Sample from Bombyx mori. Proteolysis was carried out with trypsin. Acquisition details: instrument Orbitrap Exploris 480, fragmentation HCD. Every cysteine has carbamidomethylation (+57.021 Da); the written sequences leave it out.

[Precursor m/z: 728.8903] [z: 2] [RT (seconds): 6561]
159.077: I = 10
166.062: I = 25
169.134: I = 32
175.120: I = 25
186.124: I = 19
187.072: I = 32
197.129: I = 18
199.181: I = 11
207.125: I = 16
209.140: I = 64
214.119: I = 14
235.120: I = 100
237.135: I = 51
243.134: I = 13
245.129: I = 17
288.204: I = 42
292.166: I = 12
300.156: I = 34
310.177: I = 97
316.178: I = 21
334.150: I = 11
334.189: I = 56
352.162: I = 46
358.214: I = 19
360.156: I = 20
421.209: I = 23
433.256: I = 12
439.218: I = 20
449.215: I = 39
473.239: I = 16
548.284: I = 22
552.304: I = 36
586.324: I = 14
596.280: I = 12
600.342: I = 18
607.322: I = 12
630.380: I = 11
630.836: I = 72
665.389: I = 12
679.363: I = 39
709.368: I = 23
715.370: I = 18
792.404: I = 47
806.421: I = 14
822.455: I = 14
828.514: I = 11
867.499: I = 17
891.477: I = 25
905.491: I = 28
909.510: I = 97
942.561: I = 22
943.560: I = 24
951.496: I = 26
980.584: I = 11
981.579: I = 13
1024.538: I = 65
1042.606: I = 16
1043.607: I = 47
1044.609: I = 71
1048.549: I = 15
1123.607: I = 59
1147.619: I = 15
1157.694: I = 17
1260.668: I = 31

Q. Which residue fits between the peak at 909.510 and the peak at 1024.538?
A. For a gap of 115.028, the match is aspartate (D), with residue mass 115.027.

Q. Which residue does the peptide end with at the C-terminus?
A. Lysine (K).

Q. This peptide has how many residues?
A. Residues: 12.

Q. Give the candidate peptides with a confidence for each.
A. VPHVDPFILEYK
Posterior probability: 90%
Other possibilities: none in contention

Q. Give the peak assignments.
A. {"310.177": "y2+", "439.218": "y3+", "552.304": "y4+", "665.389": "y5+", "909.510": "y7+", "1024.538": "y8+", "1123.607": "y9+", "1260.668": "y10+", "630.836": "y10++", "679.363": "y11++", "197.129": "b2+", "334.189": "b3+", "433.256": "b4+", "548.284": "b5+", "792.404": "b7+", "905.491": "b8+", "1147.619": "b10+", "292.166": "y2-H2O+", "421.209": "y3-H2O+", "316.178": "b3-H2O+", "169.134": "a2+", "207.125": "int(PH-CO)", "209.140": "int(HV-CO)", "235.120": "int(PH)", "237.135": "int(HV)", "243.134": "int(LE)", "245.129": "int(PF)", "352.162": "int(HVD)", "358.214": "int(PFI)", "360.156": "int(DPF)", "449.215": "int(PHVD)", "473.239": "int(DPFI)", "600.342": "int(PFILE)"}

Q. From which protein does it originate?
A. Apolipophorins (A0A8R2AHC4), residues 1772 to 1783; the same sequence is also encoded elsewhere (other genes: 2).

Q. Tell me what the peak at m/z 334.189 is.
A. The signal at m/z 334.189 corresponds to b3+, namely the first 3 residues (VPH), charge 1+.

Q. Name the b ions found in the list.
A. b2, b3, b4, b5, b7, b8 and b10.